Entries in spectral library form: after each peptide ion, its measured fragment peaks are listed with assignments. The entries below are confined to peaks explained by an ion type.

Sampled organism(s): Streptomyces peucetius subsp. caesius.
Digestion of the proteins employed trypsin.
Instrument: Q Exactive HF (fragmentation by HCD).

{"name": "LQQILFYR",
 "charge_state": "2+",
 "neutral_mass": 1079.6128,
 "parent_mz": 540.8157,
 "ions": [[84.045,7,"immonium Q-NH3"],[86.097,100,"immonium L/I"],[101.072,12,"immonium Q"],[120.081,7,"immonium F"],[136.076,19,"immonium Y"],[158.092,4,"y1-NH3"],[175.119,21,"y1"],[214.156,6,"a2"],[225.123,10,"b2-NH3"],[242.150,28,"b2"],[261.158,4,"internal LF"],[321.155,5,"y2-NH3"],[338.182,6,"y2"],[353.181,8,"b3-NH3"],[370.209,6,"b3"],[468.224,4,"y3-NH3"],[485.251,16,"y3"],[598.335,23,"y4"],[711.418,21,"y5"],[822.454,8,"y6-NH3"],[839.477,36,"y6"],[950.506,4,"y7-NH3"]]}
Reliability: 99%